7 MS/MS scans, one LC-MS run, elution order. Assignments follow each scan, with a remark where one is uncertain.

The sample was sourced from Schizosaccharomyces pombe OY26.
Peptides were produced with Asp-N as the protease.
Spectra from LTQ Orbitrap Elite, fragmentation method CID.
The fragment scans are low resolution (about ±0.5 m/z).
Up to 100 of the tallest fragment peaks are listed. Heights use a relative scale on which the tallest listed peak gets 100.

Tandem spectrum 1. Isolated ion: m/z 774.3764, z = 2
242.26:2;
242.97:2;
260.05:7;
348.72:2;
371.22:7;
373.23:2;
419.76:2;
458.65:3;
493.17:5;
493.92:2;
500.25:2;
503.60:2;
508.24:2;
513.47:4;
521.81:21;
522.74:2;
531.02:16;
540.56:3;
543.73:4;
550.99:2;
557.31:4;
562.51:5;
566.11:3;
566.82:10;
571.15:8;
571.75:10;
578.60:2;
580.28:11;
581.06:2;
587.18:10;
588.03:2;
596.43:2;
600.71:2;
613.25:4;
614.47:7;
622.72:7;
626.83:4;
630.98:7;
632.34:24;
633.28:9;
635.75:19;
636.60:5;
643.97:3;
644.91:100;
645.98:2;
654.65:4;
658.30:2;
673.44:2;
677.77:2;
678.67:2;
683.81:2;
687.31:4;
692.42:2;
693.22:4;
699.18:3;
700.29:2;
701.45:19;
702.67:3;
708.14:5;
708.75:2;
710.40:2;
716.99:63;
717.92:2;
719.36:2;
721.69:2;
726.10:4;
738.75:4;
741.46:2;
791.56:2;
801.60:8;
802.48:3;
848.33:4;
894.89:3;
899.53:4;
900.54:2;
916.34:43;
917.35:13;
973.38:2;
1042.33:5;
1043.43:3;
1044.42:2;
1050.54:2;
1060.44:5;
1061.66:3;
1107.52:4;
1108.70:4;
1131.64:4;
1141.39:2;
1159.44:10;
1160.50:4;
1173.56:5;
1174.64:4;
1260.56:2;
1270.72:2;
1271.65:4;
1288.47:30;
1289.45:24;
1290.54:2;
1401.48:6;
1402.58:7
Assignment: DSTHGRFDGSVEIK
Match confidence: confident
Competing matches: none found
Theoretical neutral mass: 1546.7376 Da
Source protein: Glyceraldehyde-3-phosphate dehydrogenase 1 (tdh1, P78958)
Residues: 50-63
Fragment assignments:
| m/z | ion |
|---|---|
| 260.05 | y2 |
| 371.22 | y3-H2O |
| 521.81 | b10-H2O++ |
| 531.02 | b10++ |
| 557.31 | y5-H2O |
| 580.28 | b11++ |
| 622.72 | y11++ |
| 632.34 | y6 |
| 633.28 | y6 iso1 |
| 635.75 | b12-H2O++ |
| 644.91 | b12++ |
| 701.45 | b13++ |
| 716.99 | y13++ |
| 916.34 | b8 |
| 917.35 | b8 iso1 |
| 973.38 | b9 |
| 1042.33 | b10-H2O |
| 1060.44 | b10 |
| 1107.52 | y10 |
| 1159.44 | b11 |
| 1160.50 | b11 iso1 |
| 1288.47 | b12 |
| 1289.45 | b12 iso1 |

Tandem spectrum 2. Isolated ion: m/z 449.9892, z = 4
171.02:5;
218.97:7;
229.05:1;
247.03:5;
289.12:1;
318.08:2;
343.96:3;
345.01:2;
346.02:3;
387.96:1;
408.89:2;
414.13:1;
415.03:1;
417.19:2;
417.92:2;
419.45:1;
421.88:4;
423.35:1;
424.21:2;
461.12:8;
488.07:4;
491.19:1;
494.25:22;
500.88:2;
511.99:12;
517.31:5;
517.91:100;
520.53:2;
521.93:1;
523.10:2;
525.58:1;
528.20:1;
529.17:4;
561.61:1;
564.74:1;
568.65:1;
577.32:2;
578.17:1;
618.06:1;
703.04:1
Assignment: DMAVVKNSYLYHTKK
Match confidence: confident
Competing matches: none found
Theoretical neutral mass: 1795.9291 Da
Source protein: Putative endoplasmic reticulum metallopeptidase 1 (erm1, O94702)
Residues: 296-310
Fragment assignments:
| m/z | ion |
|---|---|
| 218.97 | a2 |
| 247.03 | b2 |
| 461.12 | y11+++ |
| 494.25 | y12+++ |
| 517.91 | y13+++ |
| 577.32 | y9++ |

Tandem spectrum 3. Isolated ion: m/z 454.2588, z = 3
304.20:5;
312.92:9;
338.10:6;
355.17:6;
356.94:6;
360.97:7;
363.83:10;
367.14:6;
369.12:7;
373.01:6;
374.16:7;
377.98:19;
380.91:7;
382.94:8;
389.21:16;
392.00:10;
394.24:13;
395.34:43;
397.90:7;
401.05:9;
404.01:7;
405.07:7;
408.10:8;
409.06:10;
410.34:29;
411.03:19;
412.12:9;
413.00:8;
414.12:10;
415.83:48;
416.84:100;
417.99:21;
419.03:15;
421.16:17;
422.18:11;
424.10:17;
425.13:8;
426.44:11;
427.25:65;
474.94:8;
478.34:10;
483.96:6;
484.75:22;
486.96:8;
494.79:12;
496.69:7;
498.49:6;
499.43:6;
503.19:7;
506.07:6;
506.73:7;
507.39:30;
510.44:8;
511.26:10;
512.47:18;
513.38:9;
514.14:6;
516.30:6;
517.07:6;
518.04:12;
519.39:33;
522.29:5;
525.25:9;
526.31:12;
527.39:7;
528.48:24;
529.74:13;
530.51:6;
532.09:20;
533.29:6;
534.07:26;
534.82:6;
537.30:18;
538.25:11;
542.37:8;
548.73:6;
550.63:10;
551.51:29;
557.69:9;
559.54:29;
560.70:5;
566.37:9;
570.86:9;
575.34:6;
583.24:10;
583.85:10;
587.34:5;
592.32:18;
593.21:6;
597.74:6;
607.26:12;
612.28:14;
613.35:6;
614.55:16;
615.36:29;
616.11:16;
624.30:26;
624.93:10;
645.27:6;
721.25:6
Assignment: DKRLQLEM(ox)AKL
Match confidence: confident
Competing matches: none found
Theoretical neutral mass: 1359.7544 Da
Source protein: Meiotically up-regulated gene 64 protein (mug64, Q10253)
Residues: 205-215
Fragment assignments:
| m/z | ion |
|---|---|
| 377.98 | b6++ |
| 415.83 | y7-H2O++ or y10+++ |
| 478.34 | y4 |
| 551.51 | b9++ |
| 559.54 | y9++ |
| 607.26 | y5 |
| 615.36 | b10++ |

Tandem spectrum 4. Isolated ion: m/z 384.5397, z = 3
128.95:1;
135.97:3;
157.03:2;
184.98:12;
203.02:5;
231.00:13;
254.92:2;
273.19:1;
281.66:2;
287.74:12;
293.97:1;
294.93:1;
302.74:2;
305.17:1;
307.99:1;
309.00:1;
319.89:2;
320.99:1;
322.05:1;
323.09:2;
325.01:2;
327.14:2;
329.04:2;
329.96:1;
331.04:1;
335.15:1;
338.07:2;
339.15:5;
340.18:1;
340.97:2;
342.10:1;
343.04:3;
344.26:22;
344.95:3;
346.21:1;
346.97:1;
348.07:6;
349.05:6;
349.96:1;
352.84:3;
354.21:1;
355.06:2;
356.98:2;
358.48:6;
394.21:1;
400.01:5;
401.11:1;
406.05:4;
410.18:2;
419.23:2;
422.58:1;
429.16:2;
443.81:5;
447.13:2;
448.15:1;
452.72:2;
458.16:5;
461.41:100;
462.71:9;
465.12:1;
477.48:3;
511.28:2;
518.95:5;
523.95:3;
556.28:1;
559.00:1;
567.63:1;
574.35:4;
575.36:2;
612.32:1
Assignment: DDYALGRLTK
Match confidence: confident
Competing matches: none found
Theoretical neutral mass: 1150.5982 Da
Source protein: Protein pim1 (pim1, P28745)
Residues: 136-145
Fragment assignments:
| m/z | ion |
|---|---|
| 135.97 | imm(Y) |
| 203.02 | a2 |
| 231.00 | b2 |
| 287.74 | y5++ |
| 344.26 | y6++ or y3-NH3 |
| 447.13 | b4-H2O |
| 461.41 | y8++ |
| 518.95 | y9++ |
| 574.35 | y5 |
| 575.36 | y5 iso1 |

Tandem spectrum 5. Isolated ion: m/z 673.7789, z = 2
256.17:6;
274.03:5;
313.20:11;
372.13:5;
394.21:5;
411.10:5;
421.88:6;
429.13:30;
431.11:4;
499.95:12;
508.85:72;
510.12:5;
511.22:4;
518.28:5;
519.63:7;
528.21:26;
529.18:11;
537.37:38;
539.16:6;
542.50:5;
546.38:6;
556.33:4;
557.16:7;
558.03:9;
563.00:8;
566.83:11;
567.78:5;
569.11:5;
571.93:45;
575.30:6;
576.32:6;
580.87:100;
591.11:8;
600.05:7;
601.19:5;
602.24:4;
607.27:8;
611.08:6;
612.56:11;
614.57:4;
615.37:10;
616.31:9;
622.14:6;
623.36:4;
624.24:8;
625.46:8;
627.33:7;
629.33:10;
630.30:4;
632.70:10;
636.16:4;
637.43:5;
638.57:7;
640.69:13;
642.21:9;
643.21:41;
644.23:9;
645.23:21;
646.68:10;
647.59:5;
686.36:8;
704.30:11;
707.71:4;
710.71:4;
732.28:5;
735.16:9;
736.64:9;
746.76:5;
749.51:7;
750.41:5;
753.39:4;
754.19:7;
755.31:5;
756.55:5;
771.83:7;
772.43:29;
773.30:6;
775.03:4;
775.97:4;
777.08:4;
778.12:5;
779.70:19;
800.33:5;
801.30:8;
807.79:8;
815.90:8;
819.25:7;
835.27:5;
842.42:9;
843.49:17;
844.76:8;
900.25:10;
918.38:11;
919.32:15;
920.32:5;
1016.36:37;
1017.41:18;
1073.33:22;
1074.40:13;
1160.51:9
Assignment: DASGPFEDVGHSE
Match confidence: confident
Competing matches: none found
Theoretical neutral mass: 1345.5422 Da
Source protein: Probable cytochrome b5 2 (oca8, Q9USM6)
Residues: 52-64
Fragment assignments:
| m/z | ion |
|---|---|
| 274.03 | b3 |
| 313.20 | y6-H2O++ or b4-H2O |
| 372.13 | y3 |
| 429.13 | y4 |
| 508.85 | y9++ |
| 528.21 | y5 |
| 529.18 | y5 iso1 |
| 537.37 | y10++ |
| 557.16 | b6-H2O |
| 571.93 | y11-H2O++ |
| 575.30 | b6 |
| 580.87 | y11++ |
| 643.21 | y6 |
| 644.23 | y6 iso1 |
| 704.30 | b7 |
| 754.19 | y7-H2O |
| 801.30 | b8-H2O |
| 819.25 | b8 |
| 900.25 | b9-H2O |
| 918.38 | b9 |
| 919.32 | y8 |
| 920.32 | y8 iso1 |
| 1016.36 | y9 |
| 1017.41 | y9 iso1 |
| 1073.33 | y10 |
| 1074.40 | y10 iso1 |
| 1160.51 | y11 |

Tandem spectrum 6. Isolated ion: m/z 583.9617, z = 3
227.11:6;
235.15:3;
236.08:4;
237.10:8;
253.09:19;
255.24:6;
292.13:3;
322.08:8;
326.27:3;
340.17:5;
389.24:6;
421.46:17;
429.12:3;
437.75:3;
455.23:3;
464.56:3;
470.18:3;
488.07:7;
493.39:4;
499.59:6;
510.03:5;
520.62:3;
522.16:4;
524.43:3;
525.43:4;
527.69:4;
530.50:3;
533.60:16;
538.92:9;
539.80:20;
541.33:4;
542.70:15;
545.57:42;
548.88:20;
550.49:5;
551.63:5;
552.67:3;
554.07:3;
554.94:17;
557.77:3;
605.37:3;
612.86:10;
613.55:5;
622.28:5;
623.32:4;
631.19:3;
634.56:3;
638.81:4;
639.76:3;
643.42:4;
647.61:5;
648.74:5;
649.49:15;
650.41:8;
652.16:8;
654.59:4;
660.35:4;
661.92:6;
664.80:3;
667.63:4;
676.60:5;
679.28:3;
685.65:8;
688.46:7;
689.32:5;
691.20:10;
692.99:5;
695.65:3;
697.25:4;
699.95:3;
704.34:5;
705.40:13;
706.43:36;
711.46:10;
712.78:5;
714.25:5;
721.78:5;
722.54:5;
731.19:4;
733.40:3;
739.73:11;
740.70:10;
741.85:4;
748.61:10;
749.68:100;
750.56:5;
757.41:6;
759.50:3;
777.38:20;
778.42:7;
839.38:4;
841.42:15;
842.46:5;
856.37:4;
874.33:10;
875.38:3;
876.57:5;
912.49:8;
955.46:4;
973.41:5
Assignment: DHSWANYVKVNKAFA
Match confidence: confident
Competing matches: none found
Theoretical neutral mass: 1748.8635 Da
Source protein: Putative alpha,alpha-trehalose-phosphate synthase [UDP-forming] 106 kDa subunit (SPAC2E11.16c, O14081)
Residues: 300-314
Fragment assignments:
| m/z | ion |
|---|---|
| 237.10 | y2 |
| 253.09 | b2 |
| 322.08 | b3-H2O |
| 340.17 | b3 |
| 542.70 | b9-NH3++ or b9-H2O++ |
| 545.57 | y14+++ |
| 612.86 | y11++ |
| 649.49 | y6 |
| 650.41 | y6 iso1 |
| 711.46 | b6 |
| 748.61 | b13-H2O++ |
| 749.68 | y13++ |
| 777.38 | y7 |
| 778.42 | y7 iso1 |
| 874.33 | b7 |
| 875.38 | b7 iso1 |
| 876.57 | y8 |
| 973.41 | b8 |

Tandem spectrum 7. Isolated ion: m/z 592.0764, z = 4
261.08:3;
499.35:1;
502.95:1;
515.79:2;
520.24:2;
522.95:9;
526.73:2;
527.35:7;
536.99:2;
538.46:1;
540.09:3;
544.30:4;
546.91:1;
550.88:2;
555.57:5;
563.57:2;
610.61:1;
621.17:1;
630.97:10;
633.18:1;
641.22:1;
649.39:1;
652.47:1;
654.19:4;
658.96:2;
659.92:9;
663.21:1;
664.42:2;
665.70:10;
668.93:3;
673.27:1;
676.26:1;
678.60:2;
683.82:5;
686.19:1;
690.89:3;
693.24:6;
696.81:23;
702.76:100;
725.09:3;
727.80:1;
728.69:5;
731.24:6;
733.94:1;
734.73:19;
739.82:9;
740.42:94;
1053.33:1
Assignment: DVHLSKAALEKARQTLQSQLE
Match confidence: leaning
Competing matches: LVAQKEHVYPFVPGGKALHQF [doubtful]
More than one peptide fits the precursor and some of the fragments.
Fragment assignments for the first candidate:
| m/z | ion |
|---|---|
| 261.08 | y2 |
| 630.97 | b17+++ |
| 659.92 | b18+++ |
| 696.81 | b19-H2O+++ or b19-NH3+++ |
| 702.76 | b19+++ |
| 740.42 | b20+++ |